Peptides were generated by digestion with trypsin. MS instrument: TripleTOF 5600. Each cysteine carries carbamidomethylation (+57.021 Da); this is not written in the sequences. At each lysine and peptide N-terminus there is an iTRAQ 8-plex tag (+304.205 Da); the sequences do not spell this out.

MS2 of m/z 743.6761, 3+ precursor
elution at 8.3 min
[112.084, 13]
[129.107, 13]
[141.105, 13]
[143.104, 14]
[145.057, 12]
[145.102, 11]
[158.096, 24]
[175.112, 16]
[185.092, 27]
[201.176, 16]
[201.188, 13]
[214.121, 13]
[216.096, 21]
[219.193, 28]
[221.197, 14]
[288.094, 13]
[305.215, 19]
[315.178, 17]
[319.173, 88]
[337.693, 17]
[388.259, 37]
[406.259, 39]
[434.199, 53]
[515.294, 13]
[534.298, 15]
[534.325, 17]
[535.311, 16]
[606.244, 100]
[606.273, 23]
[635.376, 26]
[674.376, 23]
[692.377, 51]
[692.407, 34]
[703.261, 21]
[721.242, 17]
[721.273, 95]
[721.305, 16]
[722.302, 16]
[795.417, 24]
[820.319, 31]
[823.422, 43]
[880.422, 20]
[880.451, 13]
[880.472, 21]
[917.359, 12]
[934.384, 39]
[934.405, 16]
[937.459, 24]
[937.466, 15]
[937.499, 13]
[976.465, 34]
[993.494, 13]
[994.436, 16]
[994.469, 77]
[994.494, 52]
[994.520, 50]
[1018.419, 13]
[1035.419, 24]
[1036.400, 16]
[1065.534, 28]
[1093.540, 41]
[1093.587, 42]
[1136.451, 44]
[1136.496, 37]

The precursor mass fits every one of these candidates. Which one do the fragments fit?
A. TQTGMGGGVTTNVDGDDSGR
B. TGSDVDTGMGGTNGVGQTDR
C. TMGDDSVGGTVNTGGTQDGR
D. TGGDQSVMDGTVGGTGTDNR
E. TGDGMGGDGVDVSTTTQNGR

A fits best. Matching b and y ions: 16 for A, 1 for B, 1 for C, 1 for D and 2 for E.

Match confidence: confident, 99%
Explained peaks:
319.173 y3
434.199 y4
606.244 y6
721.273 y7
934.384 y9
1035.419 y10
1136.496 y11
406.259 b1
534.325 b2
635.376 b3
692.377 b4
823.422 b5
880.451 b6
937.466 b7
994.494 b8
1093.540 b9
703.261 y7-18
917.359 y9-17
1018.419 y10-17
674.376 b4-18
976.465 b8-18
216.096 internal-TN